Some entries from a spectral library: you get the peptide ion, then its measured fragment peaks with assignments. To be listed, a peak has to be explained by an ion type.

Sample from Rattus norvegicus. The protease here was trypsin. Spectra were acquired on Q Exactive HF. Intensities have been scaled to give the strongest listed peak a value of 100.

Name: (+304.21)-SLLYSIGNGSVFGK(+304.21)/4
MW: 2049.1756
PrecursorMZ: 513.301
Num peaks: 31
120.081 100 imm(F)
136.076 62 imm(Y)
172.072 7 internal GN
173.128 9 internal SI-28
177.102 2 internal FG-28
201.123 3 internal SI
205.097 2 internal FG
226.163 2 y1^2
229.093 4 internal GNG
305.215 8 whole tag
342.177 1 internal IGNG
364.252 3 a1
392.247 29 b1
451.320 19 y1
477.336 11 a2
487.320 7 b2-18
505.331 66 b2
508.341 77 y2
590.420 10 a3
618.414 79 b3
655.410 41 y3
753.483 3 a4
754.481 7 y4
781.478 27 b4
840.514 2 a5
841.514 3 y5
850.499 30 b5-18
868.510 23 b5
898.530 1 y6
963.583 4 b6-18
1038.616 3 b7
How sure: 0.99

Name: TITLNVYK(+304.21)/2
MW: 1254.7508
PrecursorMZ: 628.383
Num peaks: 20
136.076 4 imm(Y)
187.144 5 a2
197.129 3 b2-18
200.139 2 internal LN-28
215.139 4 b2
228.134 10 internal LN
298.176 32 b3-18
305.215 5 whole tag
311.171 4 internal TLN-18
316.187 7 b3
327.203 4 internal LNV
329.182 3 internal TLN
451.320 49 y1
515.318 4 a5
525.303 7 b5-18
543.314 2 b5
614.383 100 y2
624.371 2 b6-18
713.452 79 y3
940.579 22 y5
How sure: 0.95

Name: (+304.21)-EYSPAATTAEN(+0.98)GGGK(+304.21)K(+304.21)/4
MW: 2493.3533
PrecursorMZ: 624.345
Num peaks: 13
305.215 49 whole tag
451.320 72 y1
597.321 46 b2
666.341 40 b3-18
684.353 63 b3
1054.687 100 y5
1169.715 75 y6
1298.756 74 y7
1369.794 73 y8
1470.843 64 y9
1571.891 49 y10
1642.926 33 y11
1713.974 30 y12
How sure: 0.99

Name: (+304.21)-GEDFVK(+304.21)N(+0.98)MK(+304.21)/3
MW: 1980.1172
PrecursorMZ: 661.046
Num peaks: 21
120.081 4 imm(F)
305.215 18 whole tag
362.236 4 b1
451.320 21 y1
491.279 6 b2
582.361 59 y2
606.306 27 b3
697.388 34 y3
725.378 4 a4
753.374 20 b4
794.474 4 internal DFVK(+304.21)
824.450 5 a5
852.443 22 b5
1129.689 6 y4
1256.748 3 a6
1284.745 13 b6
1375.827 12 y6
1399.772 47 b7
1490.854 4 y7
1530.813 5 b8
1981.127 100 prec
How sure: 0.99

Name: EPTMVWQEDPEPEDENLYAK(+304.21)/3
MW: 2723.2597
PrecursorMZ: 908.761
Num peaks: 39
136.076 11 imm(Y)
159.092 4 imm(W)
199.108 13 a2
227.103 21 b2
245.077 6 internal ED
305.215 5 whole tag
310.140 15 b3-18
315.145 6 internal WQ
342.130 30 internal EDP
359.120 5 internal DEN
429.217 5 internal PTMV
441.180 19 b4-18
451.320 50 y1
459.191 7 b4
471.172 21 internal EDPE
522.357 89 y2
530.264 5 a5
540.249 23 b5-18
558.259 18 b5
559.215 11 internal WQED
568.225 6 internal PEPED
585.215 24 internal PEDEN
685.421 100 y3
697.269 4 internal PEPEDE
698.300 19 internal PEDENL
716.344 4 a6
726.328 14 b6-18
744.339 10 b6
798.505 16 y4
872.397 11 b7
912.548 9 y5
983.426 6 b8-18
1001.439 8 b8
1116.467 19 b9
1156.625 4 y7
1324.545 4 b11-18
1342.563 19 b11
1365.687 6 y9-17
1382.713 11 y9
How sure: 0.99